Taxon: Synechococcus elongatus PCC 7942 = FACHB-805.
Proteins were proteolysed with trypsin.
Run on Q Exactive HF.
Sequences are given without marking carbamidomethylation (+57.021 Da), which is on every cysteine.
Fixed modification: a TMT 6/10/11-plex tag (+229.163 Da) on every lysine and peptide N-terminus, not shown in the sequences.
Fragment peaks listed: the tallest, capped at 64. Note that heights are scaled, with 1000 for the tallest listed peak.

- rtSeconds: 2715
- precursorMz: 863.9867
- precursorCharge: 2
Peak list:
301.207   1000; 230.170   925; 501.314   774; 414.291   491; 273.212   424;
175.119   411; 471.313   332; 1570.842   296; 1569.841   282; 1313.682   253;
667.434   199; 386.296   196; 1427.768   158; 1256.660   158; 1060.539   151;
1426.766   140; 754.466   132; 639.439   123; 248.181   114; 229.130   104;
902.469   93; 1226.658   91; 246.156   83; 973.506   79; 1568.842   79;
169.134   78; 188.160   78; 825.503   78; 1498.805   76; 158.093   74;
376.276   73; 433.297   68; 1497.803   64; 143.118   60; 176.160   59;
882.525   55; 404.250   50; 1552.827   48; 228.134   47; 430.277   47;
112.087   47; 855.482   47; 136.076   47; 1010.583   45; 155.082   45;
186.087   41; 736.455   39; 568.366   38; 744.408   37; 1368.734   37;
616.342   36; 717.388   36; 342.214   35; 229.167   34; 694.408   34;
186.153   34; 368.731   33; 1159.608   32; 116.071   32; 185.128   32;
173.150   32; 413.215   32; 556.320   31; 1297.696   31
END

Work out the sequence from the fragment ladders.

The precursor has m/z 863.9867 and charge 2+, which gives a neutral mass of 1725.959 Da.

Stepping through the y ions from the C-terminus, beginning from water plus a proton (19.018):
y1 175.119: +156.101 = R
y2 246.156: +71.037 = A
y4 430.277: +184.121 = a gap, perhaps A + L/I
y5 501.314: +71.037 = A
y6 616.342: +115.028 = D
y7 717.388: +101.046 = T
y9 902.469: +185.081 = a gap, perhaps A + N, or G + Q
y10 973.506: +71.037 = A
y11 1060.539: +87.033 = S
y12 1159.608: +99.069 = V
y13 1256.660: +97.052 = P
y14 1313.682: +57.022 = G
y15 1426.766: +113.084 = L/I
End of the y ladder to MH+: 300.20 = A with the terminal +229.16

b ladder as read from the N-terminus, with a proton (1.007) as the base:
b1 301.207: +300.200 = A with the terminal +229.16
b2 414.291: +113.084 = L/I
b3 471.313: +57.022 = G
b4 568.366: +97.053 = P
b5 667.434: +99.068 = V
b6 754.466: +87.032 = S
b7 825.503: +71.037 = A
b8 882.525: +57.022 = G
b9 1010.583: +128.058 = Q
b11 1226.658: +216.075 = a gap, perhaps D + T, or E + S
b12 1297.696: +71.038 = A
b13 1368.734: +71.038 = A
Last b -> MH+ - H2O (whole peptide): 340.22 = residues left unassigned

Between the cleavages of b 1368.734 and y 246.156, by the precursor mass: 113.08 = L/I

The spectrum is assigned to ALGPVSAGQTDAAIAR, calculated mass 1725.958 Da. Note that the steps do not separate L from I.

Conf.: 99%
Fragment assignments:
- y1, 175.119
- y2, 246.156
- y4, 430.277
- y5, 501.314
- y6, 616.342
- y7, 717.388
- y9, 902.469
- y10, 973.506
- y11, 1060.539
- y12, 1159.608
- y13, 1256.660
- y14, 1313.682
- y15, 1426.766
- b1, 301.207
- b2, 414.291
- b3, 471.313
- b4, 568.366
- b5, 667.434
- b6, 754.466
- b7, 825.503
- b8, 882.525
- b9, 1010.583
- b11, 1226.658
- b12, 1297.696
- b13, 1368.734
- y1-NH3, 158.093
- y2-NH3, 229.130
- y3-NH3, 342.214
- b6-H2O, 736.455
- a1, 273.212
- a2, 386.296
- a5, 639.439
- int. GP, 155.082
- int. AI, 185.128
- int. GQ, 186.087
- Imm-R-NH3, 112.087
- intact tag, 230.170
- y15 isotope, 1427.768